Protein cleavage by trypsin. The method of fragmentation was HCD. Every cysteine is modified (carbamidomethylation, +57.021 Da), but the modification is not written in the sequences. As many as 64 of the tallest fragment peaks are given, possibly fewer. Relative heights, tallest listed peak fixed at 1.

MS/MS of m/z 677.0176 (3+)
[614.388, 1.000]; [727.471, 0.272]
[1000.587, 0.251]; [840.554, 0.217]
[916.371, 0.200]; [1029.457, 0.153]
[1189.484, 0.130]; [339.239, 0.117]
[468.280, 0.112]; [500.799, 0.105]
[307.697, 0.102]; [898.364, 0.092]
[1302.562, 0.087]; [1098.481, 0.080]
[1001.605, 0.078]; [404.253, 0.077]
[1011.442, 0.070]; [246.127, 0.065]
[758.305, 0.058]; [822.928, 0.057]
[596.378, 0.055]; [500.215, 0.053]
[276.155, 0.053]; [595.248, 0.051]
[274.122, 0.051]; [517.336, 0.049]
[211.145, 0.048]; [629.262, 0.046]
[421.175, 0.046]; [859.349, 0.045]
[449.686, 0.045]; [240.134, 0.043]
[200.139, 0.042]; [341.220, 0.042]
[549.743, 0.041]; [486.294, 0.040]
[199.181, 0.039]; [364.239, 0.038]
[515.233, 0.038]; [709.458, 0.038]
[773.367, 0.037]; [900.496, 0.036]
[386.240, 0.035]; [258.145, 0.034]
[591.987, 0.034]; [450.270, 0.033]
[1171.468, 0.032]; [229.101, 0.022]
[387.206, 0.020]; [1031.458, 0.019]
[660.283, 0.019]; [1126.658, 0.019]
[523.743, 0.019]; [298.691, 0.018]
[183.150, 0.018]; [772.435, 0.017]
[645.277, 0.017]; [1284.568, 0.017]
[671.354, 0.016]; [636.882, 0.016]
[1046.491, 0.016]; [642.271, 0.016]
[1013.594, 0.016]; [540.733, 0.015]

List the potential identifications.
1. [Carbamyl]-CITDPQTGLCLLPLKEK, almost certain

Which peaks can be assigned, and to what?
276.155 y2; 404.253 y3; 517.336 y4; 614.388 y5; 307.697 y5++; 727.471 y6; 364.239 y6++; 840.554 y7; 1000.587 y8; 500.799 y8++; 758.305 b6; 859.349 b7; 916.371 b8; 1029.457 b9; 1189.484 b10; 1302.562 b11; 258.145 y2-H2O; 386.240 y3-H2O; 596.378 y5-H2O; 298.691 y5-H2O++; 709.458 y6-H2O; 898.364 b8-H2O; 1011.442 b9-H2O; 1171.468 b10-H2O; 1284.568 b11-H2O; 671.354 precursor-NH3+++; 183.150 LP-CO internal; 211.145 LP internal; 246.127 LC-CO internal; 274.122 LC internal; 339.239 PLK internal; 387.206 LCL internal; 468.280 PLKE internal